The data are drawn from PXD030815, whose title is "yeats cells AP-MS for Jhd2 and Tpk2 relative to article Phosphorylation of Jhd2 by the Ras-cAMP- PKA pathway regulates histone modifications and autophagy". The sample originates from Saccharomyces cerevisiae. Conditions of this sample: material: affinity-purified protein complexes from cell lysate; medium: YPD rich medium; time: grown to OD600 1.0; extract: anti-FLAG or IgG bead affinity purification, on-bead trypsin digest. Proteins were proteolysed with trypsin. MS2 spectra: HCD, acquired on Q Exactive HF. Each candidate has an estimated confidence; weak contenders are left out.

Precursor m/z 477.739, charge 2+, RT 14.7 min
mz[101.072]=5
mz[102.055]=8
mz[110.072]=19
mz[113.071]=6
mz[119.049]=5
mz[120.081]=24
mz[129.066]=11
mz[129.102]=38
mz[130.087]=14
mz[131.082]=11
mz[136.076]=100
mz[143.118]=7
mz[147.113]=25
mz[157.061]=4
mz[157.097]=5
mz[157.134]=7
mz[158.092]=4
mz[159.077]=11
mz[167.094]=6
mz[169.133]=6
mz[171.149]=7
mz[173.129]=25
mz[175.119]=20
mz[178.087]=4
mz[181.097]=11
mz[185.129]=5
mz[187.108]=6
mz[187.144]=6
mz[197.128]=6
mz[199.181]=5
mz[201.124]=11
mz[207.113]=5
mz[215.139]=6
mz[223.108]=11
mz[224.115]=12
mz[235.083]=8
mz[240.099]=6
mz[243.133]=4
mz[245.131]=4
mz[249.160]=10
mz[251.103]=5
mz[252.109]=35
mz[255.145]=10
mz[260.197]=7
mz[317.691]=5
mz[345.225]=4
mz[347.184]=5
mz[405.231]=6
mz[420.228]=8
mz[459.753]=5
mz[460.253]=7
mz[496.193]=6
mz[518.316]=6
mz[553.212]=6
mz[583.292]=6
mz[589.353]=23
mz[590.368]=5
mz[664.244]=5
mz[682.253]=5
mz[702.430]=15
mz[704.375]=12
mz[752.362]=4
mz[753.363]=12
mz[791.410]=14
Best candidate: YSDAIVMR (confidence 99%)
Modifications: none
Matched intensity: 29%
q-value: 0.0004
Species: Saccharomyces cerevisiae
Observed mass: 953.463 Da
Cleavage: one end was not made by the enzyme
Stretches of unproven order: V6-M7
Explained peaks:
* 136.076 = immonium Y
* 158.092 = y1-NH3
* 175.119 = y1
* 223.108 = a2
* 251.103 = b2
* 405.231 = y3
* 518.316 = y4
* 589.353 = y5
* 704.375 = y6
* 791.410 = y7